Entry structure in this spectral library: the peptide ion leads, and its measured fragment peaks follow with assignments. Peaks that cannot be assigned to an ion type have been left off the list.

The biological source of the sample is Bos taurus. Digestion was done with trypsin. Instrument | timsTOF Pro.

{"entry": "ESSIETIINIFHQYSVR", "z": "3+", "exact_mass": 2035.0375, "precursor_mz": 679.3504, "msms": [[286.101, 4, "b3-H2O"], [304.116, 12, "b3"], [326.173, 4, "internal-IET-H2O"], [344.180, 4, "internal-IET"], [399.191, 12, "b4-H2O"], [417.197, 6, "b4"], [468.743, 15, "y7^2+"], [524.279, 3, "y4"], [525.279, 11, "y8^2+"], [528.230, 14, "b5-H2O"], [546.242, 8, "b5"], [578.317, 6, "y14^3+"], [582.302, 30, "y9^2+"], [607.324, 4, "y15^3+"], [607.653, 8, "y15^3+ isotope"], [629.280, 5, "b6-H2O"], [630.331, 4, "y10-NH3^2+"], [636.342, 3, "y16^3+"], [638.843, 77, "y10^2+"], [673.344, 8, "prec-H2O^3+"], [695.385, 37, "y11^2+"], [695.889, 45, "y11^2+ isotope"], [745.911, 73, "y12^2+"], [746.412, 78, "y12^2+ isotope"], [771.392, 4, "y6-H2O"], [772.367, 3, "y6-NH3"], [789.396, 6, "y6"], [801.928, 39, "y13-NH3^2+"], [810.429, 100, "y13^2+"], [866.973, 7, "y14^2+"], [873.445, 4, "b8"], [910.490, 26, "y15^2+"], [910.991, 36, "y15^2+ isotope"], [936.469, 9, "y7"], [954.002, 7, "y16^2+"], [1163.578, 4, "y9"]]}
Confidence: 0.99

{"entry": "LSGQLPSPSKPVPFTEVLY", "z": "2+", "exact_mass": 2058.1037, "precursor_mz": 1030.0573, "msms": [[240.130, 4, "b3-H2O"], [295.170, 3, "y2"], [386.204, 8, "b4"], [394.237, 7, "y3"], [482.259, 4, "b5-NH3"], [499.288, 28, "b5"], [509.310, 2, "internal-PSKPV"], [596.342, 5, "b6"], [624.328, 3, "y5"], [683.375, 10, "b7"], [687.372, 5, "internal-PFTEVL"], [833.449, 10, "b16^2+"], [833.949, 13, "b16^2+ isotope"], [868.453, 28, "y7"], [874.458, 3, "b17-NH3^2+"], [882.987, 87, "b17^2+"], [930.518, 4, "b18-H2O^2+"], [939.522, 100, "b18^2+"], [977.557, 2, "b10-H2O"], [1021.055, 10, "prec-H2O^2+"], [1064.559, 4, "y9"], [1191.685, 7, "b12"], [1435.800, 5, "b14"]]}
Confidence: 0.99

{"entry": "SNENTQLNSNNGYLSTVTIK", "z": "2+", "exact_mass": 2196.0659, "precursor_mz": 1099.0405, "msms": [[343.234, 9, "y3-H2O"], [361.240, 6, "y3"], [460.308, 3, "y4"], [546.220, 3, "b5"], [561.359, 6, "y5"], [648.390, 21, "y6"], [656.263, 12, "b6-H2O"], [674.274, 3, "b6"], [761.485, 16, "y7"], [787.354, 9, "b7"], [876.964, 8, "y16^2+"], [884.386, 6, "b8-NH3"], [981.553, 2, "y9"], [998.499, 6, "y18^2+"], [1090.035, 18, "prec-H2O^2+"], [1090.525, 100, "prec-NH3^2+"]]}
Confidence: 0.99